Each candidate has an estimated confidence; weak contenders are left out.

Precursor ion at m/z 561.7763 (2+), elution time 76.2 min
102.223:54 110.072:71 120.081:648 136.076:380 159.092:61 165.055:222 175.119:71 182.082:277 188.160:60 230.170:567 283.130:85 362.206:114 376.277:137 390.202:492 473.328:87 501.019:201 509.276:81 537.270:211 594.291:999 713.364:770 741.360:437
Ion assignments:
y(1) +Y	182.082
y(2) +T	283.130
b(1) +[TMT6plex]-C[Carbamidomethyl]	390.202
b(2) +F	537.270
b(3) +G	594.291
b(4) +F	741.360
a(1)	362.206
a(2)	509.276
a(4)	713.364
imm(F)	120.081
imm(Y)	136.076
cleaved tag	230.170
What it could be: {"[TMT6plex]-C[Carbamidomethyl]FGFVTY": "almost certain"}
Modified residues: a TMT 6/10/11-plex tag on the N-terminus and carbamidomethylation on C1 | Chemical formula: C51[13C]4H76N9[15N]O13S | Calculated mass: 1121.5419 Da | Bonds covered: 6 of 6 | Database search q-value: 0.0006 | Measured neutral mass: 1121.538 Da | Specificity: one end was not made by the enzyme

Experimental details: organism=Danio rerio. Conditions of this sample: material: testis; time: 21 days exposure. enzyme=trypsin. Recorded on Q Exactive.